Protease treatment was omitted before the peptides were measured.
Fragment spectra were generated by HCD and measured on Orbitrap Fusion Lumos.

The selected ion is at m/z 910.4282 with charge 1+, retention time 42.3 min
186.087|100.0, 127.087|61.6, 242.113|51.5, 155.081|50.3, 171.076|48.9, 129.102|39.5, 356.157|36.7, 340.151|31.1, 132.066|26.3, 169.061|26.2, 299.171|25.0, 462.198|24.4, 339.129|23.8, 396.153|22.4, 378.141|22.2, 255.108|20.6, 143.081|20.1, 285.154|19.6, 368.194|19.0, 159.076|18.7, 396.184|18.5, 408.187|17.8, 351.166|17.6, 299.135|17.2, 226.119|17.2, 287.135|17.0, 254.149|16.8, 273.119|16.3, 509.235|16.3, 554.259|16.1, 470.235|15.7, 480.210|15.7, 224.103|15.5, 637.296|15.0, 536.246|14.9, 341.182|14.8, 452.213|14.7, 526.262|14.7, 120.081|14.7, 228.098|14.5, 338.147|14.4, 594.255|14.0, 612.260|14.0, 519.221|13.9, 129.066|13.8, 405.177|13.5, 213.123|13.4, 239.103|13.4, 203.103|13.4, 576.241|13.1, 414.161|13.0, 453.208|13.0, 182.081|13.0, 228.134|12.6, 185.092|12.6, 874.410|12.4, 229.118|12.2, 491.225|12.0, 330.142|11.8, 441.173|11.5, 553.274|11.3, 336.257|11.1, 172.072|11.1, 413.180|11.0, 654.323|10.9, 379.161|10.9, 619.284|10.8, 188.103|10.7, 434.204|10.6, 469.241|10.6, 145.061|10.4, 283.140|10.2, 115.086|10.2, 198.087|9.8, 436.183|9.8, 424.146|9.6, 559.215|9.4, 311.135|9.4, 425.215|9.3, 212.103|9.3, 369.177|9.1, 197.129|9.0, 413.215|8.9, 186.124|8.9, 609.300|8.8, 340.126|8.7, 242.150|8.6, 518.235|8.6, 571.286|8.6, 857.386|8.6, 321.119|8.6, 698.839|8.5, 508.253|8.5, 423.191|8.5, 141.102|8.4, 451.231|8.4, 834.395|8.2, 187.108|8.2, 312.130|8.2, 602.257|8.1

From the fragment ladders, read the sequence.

With a charge of 1+, the precursor at m/z 910.4282 amounts to 909.421 Da as a neutral molecule.

y series, read from the C-terminus, beginning at water plus a proton (19.018):
y1 182.081: +163.063 = Y
y2 239.103: +57.022 = G
y3 340.151: +101.048 = T
y? 612.260: +272.109 = an unresolved gap
Between the last y ion and the whole peptide (MH+): 298.17 = an unresolved gap

b series, read from the N-terminus, starting from a proton (1.007):
b2 186.087: +185.080 = possibly A + N, or G + Q
b3 299.171: +113.084 = L/I
b4 413.215: +114.044 = N
b5 470.235: +57.020 = G
b6 571.286: +101.051 = T
Last b -> MH+ - H2O (whole peptide): 321.13 = an unresolved gap

Sequence with mass gaps: [185.080 Da]LNGTTGY. L is written for L/I.

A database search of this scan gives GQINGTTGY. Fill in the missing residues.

Gap 185.080 -> GQ (185.080)
The peptide's calculated mass is 909.419 Da.

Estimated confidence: high, 99%
Labelled peaks: b2 186.09, y3 340.15, b3 299.17, int(NGT-H2O) 255.11, int(ING) 285.15, b4-NH3 396.18, int(NGT) 273.12, b6-NH3 554.26, b5 470.24, y5-H2O 480.21, y6-H2O 594.26, y6 612.26, y2 239.10, b5-NH3 453.21, y1 182.08, b6-H2O 553.27, b7-H2O 654.32, b4 413.22, b6 571.29, y4-H2O 423.19